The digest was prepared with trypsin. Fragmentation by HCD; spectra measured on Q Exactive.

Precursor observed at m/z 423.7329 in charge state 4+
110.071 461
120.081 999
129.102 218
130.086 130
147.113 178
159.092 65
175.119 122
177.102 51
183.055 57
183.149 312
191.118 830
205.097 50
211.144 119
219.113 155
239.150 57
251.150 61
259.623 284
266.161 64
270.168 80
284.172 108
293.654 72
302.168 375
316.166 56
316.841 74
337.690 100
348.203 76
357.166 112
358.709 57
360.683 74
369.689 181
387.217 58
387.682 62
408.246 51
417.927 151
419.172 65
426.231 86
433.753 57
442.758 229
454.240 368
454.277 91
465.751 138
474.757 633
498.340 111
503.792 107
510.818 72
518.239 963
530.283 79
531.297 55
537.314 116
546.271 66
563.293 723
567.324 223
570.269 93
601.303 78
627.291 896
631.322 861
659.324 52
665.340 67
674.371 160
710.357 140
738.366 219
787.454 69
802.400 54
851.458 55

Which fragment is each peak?
y1: 147.113
y2: 284.172
y4: 454.277
y6: 738.366
y6 2+: 369.689
y7: 851.458
y7 2+: 426.231
y8 2+: 474.757
y8 3+: 316.841
y9 2+: 531.297
b4: 518.239
b4 2+: 259.623
b5: 631.322
b5 2+: 316.166
y1-H2O: 129.102
y1-NH3: 130.086
y2-H2O: 266.161
y5-CH4SO: 537.314
y6-CH4SO: 674.371
y6-CH4SO 2+: 337.690
y7-CH4SO: 787.454
y8-CH4SO 2+: 442.758
y12-NH3 2+: 710.357
b2-NH3: 239.150
b2-NH3 2+: 120.081
b4-CH4SO: 454.240
b5-CH4SO: 567.324
int(LP-CO): 183.149
int(LP): 211.144
int(LH): 251.150
int(PLH): 348.203
int(RM[+15.9949]D): 419.172
int(PLHM[+15.9949]GL): 665.340
H immonium: 110.071

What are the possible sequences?
VRM[+15.9949]DLLPLHM[+15.9949]GLHK
Assignment confidence: secure, 99%

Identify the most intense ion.
Assignment for m/z 120.081: b2-NH3 2+, i.e. the first 2 residues (VR), charge 2+ after loss of ammonia.